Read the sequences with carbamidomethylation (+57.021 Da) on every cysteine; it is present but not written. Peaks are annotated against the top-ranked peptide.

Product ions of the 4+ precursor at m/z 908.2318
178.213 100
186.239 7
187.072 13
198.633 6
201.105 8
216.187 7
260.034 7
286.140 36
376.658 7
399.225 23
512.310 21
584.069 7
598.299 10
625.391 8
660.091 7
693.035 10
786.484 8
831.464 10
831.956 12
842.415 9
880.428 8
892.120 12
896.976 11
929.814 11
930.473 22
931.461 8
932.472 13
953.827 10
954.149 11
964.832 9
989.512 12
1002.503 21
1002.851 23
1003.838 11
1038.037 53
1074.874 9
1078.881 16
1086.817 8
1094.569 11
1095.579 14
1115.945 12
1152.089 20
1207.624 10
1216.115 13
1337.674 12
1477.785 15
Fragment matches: 1038.037 y19++; 286.140 b3; 399.225 b4; 512.310 b5; 1002.503 y26+++; 1152.089 y21++; 1477.785 y13; 932.472 y17++; 187.072 b2; 1216.115 y22++; 989.512 y18++; 1094.569 y20++; 929.814 y24+++; 896.976 y16++; 598.299 int. PNAMAI; 1207.624 y22-NH3++; 831.464 y15++; 786.484 y7; 625.391 b6
Top candidate: DAVLLLFANK(gg)QDLPNAMAISEMTDKLGLQSLR
Confidence: high
Modified residues: a diglycine remnant of ubiquitin on K10 | Molecular formula: C158H265N43O50S2 | Calculated monoisotopic mass: 3628.8957 Da | Mass error: +0.7 ppm | Matched intensity: 46% | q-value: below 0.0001 | Protein match: ADP-ribosylation factor 4 (ARF4, P18085) | Residues: 118-149 | Species: Homo sapiens

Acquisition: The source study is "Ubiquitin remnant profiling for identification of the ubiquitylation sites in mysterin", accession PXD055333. Biological source: Homo sapiens. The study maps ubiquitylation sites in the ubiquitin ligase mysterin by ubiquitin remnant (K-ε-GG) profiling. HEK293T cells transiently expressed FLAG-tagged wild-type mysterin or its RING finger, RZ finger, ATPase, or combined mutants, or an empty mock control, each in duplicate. The sample: strain: HEK293T; material: cells; genotype: mysterin RING finger mutant (H4014N) overexpression; extract: K-ε-GG ubiquitin remnant peptide enrichment. The sample was digested using trypsin. Fragmentation: HCD; instrument: Orbitrap Fusion Lumos.